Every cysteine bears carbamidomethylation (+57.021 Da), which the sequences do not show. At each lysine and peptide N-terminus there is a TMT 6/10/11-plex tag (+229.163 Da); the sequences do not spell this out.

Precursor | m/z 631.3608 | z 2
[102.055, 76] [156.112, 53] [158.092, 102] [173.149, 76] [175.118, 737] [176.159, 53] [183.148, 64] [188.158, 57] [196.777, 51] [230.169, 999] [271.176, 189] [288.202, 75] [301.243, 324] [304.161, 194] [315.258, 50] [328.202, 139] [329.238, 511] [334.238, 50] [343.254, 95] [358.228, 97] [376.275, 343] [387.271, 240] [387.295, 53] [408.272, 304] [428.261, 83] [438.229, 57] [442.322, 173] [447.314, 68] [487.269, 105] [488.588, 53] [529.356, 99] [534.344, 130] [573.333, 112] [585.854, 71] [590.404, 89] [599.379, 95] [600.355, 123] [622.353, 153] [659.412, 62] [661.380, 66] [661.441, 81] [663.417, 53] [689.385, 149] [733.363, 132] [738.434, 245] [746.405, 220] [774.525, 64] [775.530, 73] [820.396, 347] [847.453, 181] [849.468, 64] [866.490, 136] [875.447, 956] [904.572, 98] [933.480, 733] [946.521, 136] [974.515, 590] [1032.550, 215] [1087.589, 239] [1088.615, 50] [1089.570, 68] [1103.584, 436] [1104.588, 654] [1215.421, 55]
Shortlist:
- VLSCGEVIR - 99%
Modified residues: only the fixed ones
Formula: C51[13C]4H97N14[15N]O16S
Theoretical neutral mass: 1260.7063 Da
Precursor error: +0.6 ppm
Matched intensity: 58%
Cleavages seen: 8 of 8
Protein's organism: Felis catus
Residues whose order the peaks leave open: none
Matched peaks: 175.12 (y1) | 288.20 (y2) | 387.27 (y3) | 573.33 (y5) | 733.36 (y6) | 820.40 (y7) | 933.48 (y8) | 329.24 (b1) | 442.32 (b2) | 529.36 (b3) | 689.39 (b4) | 746.41 (b5) | 875.45 (b6) | 974.52 (b7) | 158.09 (y1-17) | 271.18 (y2-17) | 301.24 (a1) | 847.45 (a6) | 946.52 (a7) | 622.35 (precursor-18^2+) | 102.06 (immonium E) | 230.17 (intact tag)

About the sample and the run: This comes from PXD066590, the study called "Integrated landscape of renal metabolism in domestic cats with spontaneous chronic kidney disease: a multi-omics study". Sample source (organism): Felis catus. Cleavage enzyme: trypsin. Analysis was carried out on Orbitrap Fusion Lumos.